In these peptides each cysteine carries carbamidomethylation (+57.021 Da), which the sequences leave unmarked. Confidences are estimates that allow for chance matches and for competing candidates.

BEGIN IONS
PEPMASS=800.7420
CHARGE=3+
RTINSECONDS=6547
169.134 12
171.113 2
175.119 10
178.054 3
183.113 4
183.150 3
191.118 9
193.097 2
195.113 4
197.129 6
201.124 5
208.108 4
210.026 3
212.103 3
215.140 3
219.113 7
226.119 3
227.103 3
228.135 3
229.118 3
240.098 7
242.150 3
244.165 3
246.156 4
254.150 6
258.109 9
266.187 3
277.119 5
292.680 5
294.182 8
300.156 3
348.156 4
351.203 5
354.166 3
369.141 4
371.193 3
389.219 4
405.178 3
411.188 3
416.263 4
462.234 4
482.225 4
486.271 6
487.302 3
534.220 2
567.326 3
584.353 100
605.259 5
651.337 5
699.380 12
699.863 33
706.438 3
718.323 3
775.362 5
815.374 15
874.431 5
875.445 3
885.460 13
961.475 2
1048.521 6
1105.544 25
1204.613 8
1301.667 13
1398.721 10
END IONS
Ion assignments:
175.119  y1
246.156  y2
416.263  y4
487.302  y5
584.353  y6
292.680  y6^2+
699.380  y7
885.460  y8
1048.521  y9
1105.544  y10
1204.613  y11
1301.667  y12
651.337  y12^2+
1398.721  y13
699.863  y13^2+
219.113  b2
348.156  b3
605.259  b5
775.362  b7
874.431  b8
567.326  y6-NH3
191.118  a2
169.134  PV-CO internal
171.113  LG internal
195.113  PP internal
197.129  PV internal
226.119  QP internal
228.135  VQ internal
240.098  EQ-H2O internal
242.150  AGL internal
254.150  PVG internal
258.109  EQ internal
277.119  FE internal
294.182  PPV internal
300.156  ELG internal
351.203  PPVG internal
371.193  QEL internal
405.178  FEQ internal
534.220  FEQE internal
718.323  PVGYWD internal
Candidate: AFEQELGVQPPVGYWDPAGLAR (confidence 99%)
Precursor error: +5.5 ppm
Cleavages seen: 17 of 21
Neutral mass: 2399.204 Da
Order not shown by the fragments: A1-F2, Q4-E5, L6-G7, G19-L20

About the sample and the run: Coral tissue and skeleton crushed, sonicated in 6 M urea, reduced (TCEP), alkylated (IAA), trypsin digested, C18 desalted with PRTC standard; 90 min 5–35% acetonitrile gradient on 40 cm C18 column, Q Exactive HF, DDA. Digested with trypsin. These are HCD spectra.